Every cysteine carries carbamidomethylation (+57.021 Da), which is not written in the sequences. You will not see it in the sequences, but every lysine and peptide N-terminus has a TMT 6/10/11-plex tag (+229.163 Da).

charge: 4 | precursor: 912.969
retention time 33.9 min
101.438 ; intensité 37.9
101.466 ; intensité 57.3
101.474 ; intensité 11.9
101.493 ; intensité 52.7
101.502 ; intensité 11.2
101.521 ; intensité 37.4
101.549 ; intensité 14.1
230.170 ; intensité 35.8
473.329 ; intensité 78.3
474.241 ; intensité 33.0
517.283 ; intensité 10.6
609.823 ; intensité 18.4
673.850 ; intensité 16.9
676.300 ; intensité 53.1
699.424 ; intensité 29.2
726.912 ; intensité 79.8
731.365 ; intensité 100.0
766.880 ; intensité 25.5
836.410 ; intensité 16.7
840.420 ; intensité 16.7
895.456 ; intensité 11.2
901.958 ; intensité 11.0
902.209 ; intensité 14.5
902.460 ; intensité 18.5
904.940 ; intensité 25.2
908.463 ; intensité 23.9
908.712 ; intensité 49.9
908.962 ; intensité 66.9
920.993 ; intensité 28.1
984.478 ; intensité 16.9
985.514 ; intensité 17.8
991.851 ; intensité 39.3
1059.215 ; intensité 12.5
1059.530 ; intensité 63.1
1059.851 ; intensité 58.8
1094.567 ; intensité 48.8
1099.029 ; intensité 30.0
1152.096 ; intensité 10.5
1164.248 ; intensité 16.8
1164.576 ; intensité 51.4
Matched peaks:
473.329,y2 +PK
699.424,y4 +PE
726.912,y11++
920.993,y15++
985.514,y16++ +E
1094.567,y18++ +AF
991.851,y23+++
1059.215,y25+++ +SD
474.241,b2 +ED
676.300,b4 +SD
517.283,b5++ +K
609.823,b7++ +GQ
673.850,b8++ +Q
731.365,b9++ +D
766.880,b10++ +A
840.420,b11++ +F
904.940,b12++ +E
1099.029,b16++
836.410,b19+++ +GPR
908.463,parent-H2O++++
908.712,parent-NH3++++
230.170,intact tag
908.962,parent-NH3++++ isotope
Best candidate: EDSDKGQQDAFEGTTEGPRPQAFPEPK
Est. probability: 99%
Close rivals: nothing close
Theoretical neutral mass: 3647.8312 Da
Bond coverage: 13 of 26
Protein: Chromogranin-A (Chga, P10354)
Position in protein: 149-175
Organism: Rattus norvegicus
Observed mass: 3647.847 Da
Order not fixed by the main ion series: E1-D2, S3-D4, G6-Q7, G13-E16, G17-R19, P20-F23, P24-E25, P26-K27

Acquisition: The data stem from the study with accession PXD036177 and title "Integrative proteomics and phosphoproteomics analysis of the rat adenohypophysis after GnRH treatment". The sample derives from Rattus norvegicus. Sample details: material: adenohypophysis; multiplexed conditions: negative control and GnRH (gonadorelin) treated. Proteolysis: trypsin. The instrument was Q Exactive HF, and the fragmentation method was HCD.